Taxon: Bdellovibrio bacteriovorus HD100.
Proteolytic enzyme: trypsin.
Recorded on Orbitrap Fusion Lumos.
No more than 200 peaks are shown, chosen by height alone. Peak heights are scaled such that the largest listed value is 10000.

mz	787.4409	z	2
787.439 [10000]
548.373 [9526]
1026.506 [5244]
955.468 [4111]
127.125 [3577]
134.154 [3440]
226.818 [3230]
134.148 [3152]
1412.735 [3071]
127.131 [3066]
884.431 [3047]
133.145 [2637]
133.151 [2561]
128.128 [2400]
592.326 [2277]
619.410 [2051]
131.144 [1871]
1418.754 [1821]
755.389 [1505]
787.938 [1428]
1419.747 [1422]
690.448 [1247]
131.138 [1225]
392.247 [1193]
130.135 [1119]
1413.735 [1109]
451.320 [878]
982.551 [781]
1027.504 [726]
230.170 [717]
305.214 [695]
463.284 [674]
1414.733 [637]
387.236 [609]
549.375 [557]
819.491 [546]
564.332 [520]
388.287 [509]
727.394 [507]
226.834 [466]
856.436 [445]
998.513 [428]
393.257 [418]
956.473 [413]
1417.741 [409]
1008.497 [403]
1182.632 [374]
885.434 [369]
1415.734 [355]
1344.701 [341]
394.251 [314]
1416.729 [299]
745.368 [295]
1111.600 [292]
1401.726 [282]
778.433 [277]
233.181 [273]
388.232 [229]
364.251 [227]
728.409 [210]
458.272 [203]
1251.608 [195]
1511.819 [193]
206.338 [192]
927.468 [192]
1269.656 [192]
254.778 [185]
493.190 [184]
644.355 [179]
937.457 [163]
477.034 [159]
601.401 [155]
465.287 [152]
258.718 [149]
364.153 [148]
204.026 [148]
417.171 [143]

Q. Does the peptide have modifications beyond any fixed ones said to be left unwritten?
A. Yes, record a TMTpro tag on the N-terminus and a TMTpro tag on K9.

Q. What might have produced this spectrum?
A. [TMTpro]-SAEYEAAPK[TMTpro]
Confidence: secure, 99%

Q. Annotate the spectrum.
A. p^2 at 787.439; y2 at 548.373; b7 at 1026.506; b6 at 955.468; reporter at 127.125; reporter at 134.154; reporter at 134.148; reporter at 127.131; b5 at 884.431; reporter at 133.145; reporter at 133.151; reporter at 128.128; b3 at 592.326; y3 at 619.410; reporter at 131.144; b4 at 755.389; p^2 M+1 at 787.938; y4 at 690.448; reporter at 131.138; b1 at 392.247; reporter at 130.135; y1 at 451.320; y6 at 982.551; b7 M+1 at 1027.504; cleaved tag at 305.214; b2 at 463.284; y2 M+1 at 549.375; y5 at 819.491; a3 at 564.332; a4 at 727.394; a5 at 856.436; a7 at 998.513; b6 M+1 at 956.473; b7-H2O at 1008.497; y8 at 1182.632; b5 M+1 at 885.434; y7 at 1111.600; p-H2O^2 at 778.433; a1 at 364.251; a6 at 927.468; internal AEYE at 493.190; b6-H2O at 937.457; y3-H2O at 601.401; internal AEY at 364.153

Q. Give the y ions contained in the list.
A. y1, y2, y3, y4, y5, y6, y7 and y8.